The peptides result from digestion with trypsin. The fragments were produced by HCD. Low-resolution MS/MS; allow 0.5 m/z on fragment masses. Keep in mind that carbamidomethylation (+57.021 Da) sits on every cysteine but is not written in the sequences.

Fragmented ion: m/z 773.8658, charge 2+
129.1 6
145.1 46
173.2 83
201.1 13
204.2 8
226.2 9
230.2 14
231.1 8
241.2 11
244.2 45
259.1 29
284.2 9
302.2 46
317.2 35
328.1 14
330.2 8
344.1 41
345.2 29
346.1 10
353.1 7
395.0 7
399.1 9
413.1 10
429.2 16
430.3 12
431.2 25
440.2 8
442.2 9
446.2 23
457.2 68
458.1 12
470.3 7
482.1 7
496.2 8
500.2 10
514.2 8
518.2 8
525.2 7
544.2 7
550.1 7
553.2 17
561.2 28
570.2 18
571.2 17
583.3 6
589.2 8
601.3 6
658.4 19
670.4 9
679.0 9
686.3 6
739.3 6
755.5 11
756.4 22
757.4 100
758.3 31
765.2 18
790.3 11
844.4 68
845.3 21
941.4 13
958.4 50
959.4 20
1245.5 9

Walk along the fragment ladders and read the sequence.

The uncharged mass of the precursor at m/z 773.8658 (2+) is 1545.717 Da.

y series (read from the C-terminus; start 19.018, water plus a proton):
y2 244.2: +225.2 = tentatively K/Q + P, order unknown
y3 345.2: +101.0 = T
y4 446.2: +101.0 = T
y5 561.2: +115.0 = D
y7 757.4: +196.2 = tentatively P + V, order unknown
y8 844.4: +87.0 = S
y9 958.4: +114.0 = N
y(n) 1245.5: +287.1 = tentatively M + R, or T + W, order unknown
The last y ion falls 301.2 short of MH+, which corresponds to tentatively D + W, order unknown

b-ion series, N-terminus onward, starting at 1.007 (a proton):
b2 173.2: +172.2 = tentatively A + T, or D + G, order unknown
b3 302.2: +129.0 = E
b4 431.2: +129.0 = E
b5 518.2: +87.0 = S
b6 589.2: +71.0 = A
b8 790.3: +201.1 = tentatively N + S, order unknown

Putting the steps together: <gap 172.2>EESANS<gap 196.2>DTT<gap 225.2>. This is not a full sequence.

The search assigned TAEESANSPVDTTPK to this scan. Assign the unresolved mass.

TA weighs 172.085, for the gap of 172.2.
PV weighs 196.121, for the gap of 196.2.
PK weighs 225.148, for the gap of 225.2.
Peptide mass: 1545.716 Da (calculated).

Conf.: 99%
Fragment assignments:
244.2,y2
345.2,y3
446.2,y4
561.2,y5
757.4,y7
844.4,y8
958.4,y9
1245.5,y12
173.2,b2
302.2,b3
431.2,b4
518.2,b5
589.2,b6
790.3,b8
129.1,y1-H2O
226.2,y2-H2O
328.1,y3-NH3
429.2,y4-NH3
544.2,y5-NH3
739.3,y7-H2O
941.4,y9-NH3
679.0,y13-H2O++
284.2,b3-H2O
413.1,b4-H2O
500.2,b5-H2O
686.3,b7-NH3
145.1,a2
765.2,p-H2O++
758.3,y7 isotope
845.3,y8 isotope
959.4,y9 isotope